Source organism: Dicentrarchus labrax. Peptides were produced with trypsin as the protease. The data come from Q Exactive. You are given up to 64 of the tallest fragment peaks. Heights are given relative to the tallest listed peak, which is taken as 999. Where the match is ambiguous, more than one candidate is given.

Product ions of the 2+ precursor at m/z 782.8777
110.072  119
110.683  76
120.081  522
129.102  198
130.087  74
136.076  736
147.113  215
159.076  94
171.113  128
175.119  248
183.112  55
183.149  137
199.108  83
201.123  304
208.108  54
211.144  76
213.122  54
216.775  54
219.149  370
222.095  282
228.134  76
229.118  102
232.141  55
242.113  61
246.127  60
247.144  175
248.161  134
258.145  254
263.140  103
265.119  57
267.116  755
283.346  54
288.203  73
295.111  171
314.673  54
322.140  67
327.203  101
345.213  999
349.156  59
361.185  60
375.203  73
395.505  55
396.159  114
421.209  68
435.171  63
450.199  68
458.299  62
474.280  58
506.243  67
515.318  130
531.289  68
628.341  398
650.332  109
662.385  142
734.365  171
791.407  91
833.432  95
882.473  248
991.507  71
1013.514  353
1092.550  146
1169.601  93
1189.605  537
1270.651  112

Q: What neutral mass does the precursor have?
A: (m/z − 1.00728) × 2 = 1563.741 Da.

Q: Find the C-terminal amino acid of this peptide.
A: Lysine [K].

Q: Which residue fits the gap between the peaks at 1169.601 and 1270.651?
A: The residue mass of threonine (T) is 101.048, which matches the gap of 101.050.

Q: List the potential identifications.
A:
1) MYTGVMGYFGIPTK - very high

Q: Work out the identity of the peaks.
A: 147.113 (y1) | 248.161 (y2) | 345.213 (y3) | 458.299 (y4) | 515.318 (y5) | 662.385 (y6) | 882.473 (y8) | 1013.514 (y9) | 1169.601 (y11) | 1270.651 (y12) | 295.111 (b2) | 396.159 (b3) | 129.102 (y1-18) | 130.087 (y1-17) | 327.203 (y3-18) | 435.171 (b4-18) | 267.116 (a2) | 159.076 (TG internal) | 171.113 (GI internal) | 183.149 (IP-28 internal) | 199.108 (PT internal) | 211.144 (IP internal) | 258.145 (TGV internal) | 265.119 (YT internal) | 322.140 (YTG internal) | 421.209 (YTGV internal) | 120.081 (imm. F) | 136.076 (imm. Y)